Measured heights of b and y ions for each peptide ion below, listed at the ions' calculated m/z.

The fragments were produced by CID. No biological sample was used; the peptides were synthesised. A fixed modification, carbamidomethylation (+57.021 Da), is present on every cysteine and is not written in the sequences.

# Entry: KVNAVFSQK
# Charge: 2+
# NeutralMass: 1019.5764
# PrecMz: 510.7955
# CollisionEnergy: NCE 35
1) 147.113 <6%> <y1>
2) 228.171 <8%> <b2>
3) 256.663 <9%> <b5(2+)>
4) 275.171 <8%> <y2>
5) 340.192 <1%> <y6(2+)>
6) 342.214 <4%> <b3>
7) 362.203 <25%> <y3>
8) 373.713 <3%> <b7(2+)>
9) 397.214 <5%> <y7(2+)>
10) 413.251 <8%> <b4>
11) 437.743 <4%> <b8(2+)>
12) 446.748 <7%> <y8(2+)>
13) 608.340 <25%> <y5>
14) 659.388 <22%> <b6>
15) 679.377 <21%> <y6>
16) 746.420 <12%> <b7>
17) 793.420 <100%> <y7>
18) 874.478 <30%> <b8>
19) 892.489 <82%> <y8>
END

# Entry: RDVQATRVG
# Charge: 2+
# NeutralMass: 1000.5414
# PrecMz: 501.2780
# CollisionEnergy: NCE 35
1) 175.108 <10%> <y2>
2) 272.135 <28%> <b2>
3) 331.209 <5%> <y3>
4) 336.177 <10%> <b6(2+)>
5) 371.204 <10%> <b3>
6) 414.228 <100%> <b7(2+)>
7) 423.227 <13%> <y8(2+)>
8) 432.257 <8%> <y4>
9) 463.762 <23%> <b8(2+)>
10) 570.299 <28%> <b5>
11) 631.352 <18%> <y6>
12) 671.347 <15%> <b6>
13) 730.421 <64%> <y7>
14) 827.448 <5%> <b7>
15) 845.448 <28%> <y8>
END

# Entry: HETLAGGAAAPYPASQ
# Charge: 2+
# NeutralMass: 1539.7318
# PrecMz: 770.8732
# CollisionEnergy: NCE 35
1) 234.108 <3%> <y2>
2) 402.198 <39%> <y4>
3) 481.241 <2%> <b4>
4) 552.278 <6%> <b5>
5) 565.262 <3%> <y5>
6) 570.278 <2%> <b12(2+)>
7) 609.299 <3%> <b6>
8) 618.804 <2%> <b13(2+)>
9) 654.323 <6%> <b14(2+)>
10) 662.314 <97%> <y6>
11) 666.321 <5%> <b7>
12) 697.839 <18%> <b15(2+)>
13) 733.352 <40%> <y7>
14) 737.358 <14%> <b8>
15) 804.389 <9%> <y8>
16) 808.395 <41%> <b9>
17) 875.426 <3%> <y9>
18) 879.432 <100%> <b10>
19) 932.447 <2%> <y10>
20) 976.485 <2%> <b11>
21) 989.469 <7%> <y11>
22) 1060.506 <4%> <y12>
23) 1139.548 <75%> <b12>
24) 1307.638 <11%> <b14>
25) 1394.670 <7%> <b15>
END